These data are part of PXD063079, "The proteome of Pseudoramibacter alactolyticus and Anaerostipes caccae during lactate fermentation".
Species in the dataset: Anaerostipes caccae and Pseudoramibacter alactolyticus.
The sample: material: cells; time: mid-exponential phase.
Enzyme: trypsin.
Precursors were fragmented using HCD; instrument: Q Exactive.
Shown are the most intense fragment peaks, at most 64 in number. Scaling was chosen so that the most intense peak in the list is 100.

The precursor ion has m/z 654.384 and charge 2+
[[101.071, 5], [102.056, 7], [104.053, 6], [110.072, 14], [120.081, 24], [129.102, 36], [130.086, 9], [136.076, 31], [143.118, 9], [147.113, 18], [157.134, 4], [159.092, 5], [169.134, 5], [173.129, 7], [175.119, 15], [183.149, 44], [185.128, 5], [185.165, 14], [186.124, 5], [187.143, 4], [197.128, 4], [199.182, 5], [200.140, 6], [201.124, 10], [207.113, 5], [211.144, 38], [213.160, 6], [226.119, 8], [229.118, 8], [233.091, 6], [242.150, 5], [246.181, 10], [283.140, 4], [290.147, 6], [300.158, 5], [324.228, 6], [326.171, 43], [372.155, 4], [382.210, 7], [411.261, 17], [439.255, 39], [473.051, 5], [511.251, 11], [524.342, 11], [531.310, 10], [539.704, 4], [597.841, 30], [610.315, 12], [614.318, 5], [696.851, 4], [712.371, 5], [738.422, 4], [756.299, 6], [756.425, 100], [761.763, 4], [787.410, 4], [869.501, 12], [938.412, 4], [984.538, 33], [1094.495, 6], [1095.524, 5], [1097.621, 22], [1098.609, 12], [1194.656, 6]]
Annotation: 756.425 [y7+], 183.149 [a2+], 326.171 [int(PID)], 439.255 [b4+], 211.144 [b2+], 129.102 [y1-H2O+], 984.538 [y9+], 597.841 [y11++], 1097.621 [y10+], 147.113 [y1+], 411.261 [a4+], 869.501 [y8+], 610.315 [int(PQGVEV)], 511.251 [int(PQGVE)], 246.181 [y2+], 201.124 [int(ID-CO)], 531.310 [y5+], 130.086 [y1-NH3+], 226.119 [int(PQ)], 229.118 [int(ID)], 102.056 [imm(E)], 382.210 [int(PQGV)], 324.228 [b3+], 101.071 [imm(Q)], 283.140 [int(PQG)]
Proposed sequence: LPIDIPQGVEVK, 99%
Share of listed intensity explained: 66% | Organism: Anaerostipes caccae | Order not shown by the fragments: P6-Q7, G8-E10